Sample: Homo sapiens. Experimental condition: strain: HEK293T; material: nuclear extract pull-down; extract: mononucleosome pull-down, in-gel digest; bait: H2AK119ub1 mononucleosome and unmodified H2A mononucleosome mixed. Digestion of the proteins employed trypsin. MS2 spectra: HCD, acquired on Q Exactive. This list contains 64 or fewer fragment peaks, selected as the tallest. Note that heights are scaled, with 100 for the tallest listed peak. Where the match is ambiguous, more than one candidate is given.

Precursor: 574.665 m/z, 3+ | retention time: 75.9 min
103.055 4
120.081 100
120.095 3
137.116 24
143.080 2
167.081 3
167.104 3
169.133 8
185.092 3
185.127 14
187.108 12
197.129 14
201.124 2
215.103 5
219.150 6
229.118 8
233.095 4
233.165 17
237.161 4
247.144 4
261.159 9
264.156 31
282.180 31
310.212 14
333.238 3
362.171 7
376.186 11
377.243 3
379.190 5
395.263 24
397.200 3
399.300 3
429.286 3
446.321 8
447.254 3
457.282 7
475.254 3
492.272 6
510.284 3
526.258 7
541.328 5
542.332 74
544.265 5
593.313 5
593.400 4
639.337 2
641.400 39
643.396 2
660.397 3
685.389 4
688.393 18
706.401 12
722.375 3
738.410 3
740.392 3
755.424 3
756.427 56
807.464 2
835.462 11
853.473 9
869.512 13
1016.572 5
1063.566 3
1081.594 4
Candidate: EMK[+8.0142]PVIFLDVFLPR[+10.0083]
How sure: 99%
Close rivals: n/a
Intensity explained: 79%
Bonds covered: 9 of 13
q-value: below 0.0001
Protein: DNA-dependent protein kinase catalytic subunit (PRKDC, P78527)
Residues: 900-913
Taxon: Homo sapiens
Residues whose order the peaks leave open: E1-K3, P4-I6
Fragment annotation: 120.081 (imm(F)), 169.133 (internal PV-CO), 185.127 (y1), 187.108 (internal DV-CO), 197.129 (internal PV), 201.124 (internal LD-CO), 215.103 (internal DV), 219.150 (internal VF-CO), 229.118 (internal LD), 233.095 (a2), 233.165 (internal IF-CO), 247.144 (internal VF), 261.159 (internal IF), 282.180 (y2), 310.212 (internal PVI), 333.238 (internal K[+8.0142]PV), 362.171 (internal DVF), 376.186 (internal FLD), 379.190 (b3-H2O), 395.263 (y3), 397.200 (b3), 446.321 (internal K[+8.0142]PVI), 457.282 (internal PVIF), 475.254 (internal FLDV), 542.332 (y4), 641.400 (y5), 685.389 (internal PVIFLD), 688.393 (b6-H2O), 706.401 (b6), 738.410 (y6-H2O), 756.427 (y6), 835.462 (b7-H2O), 853.473 (b7), 869.512 (y7), 1016.572 (y8), 1063.566 (b9-H2O)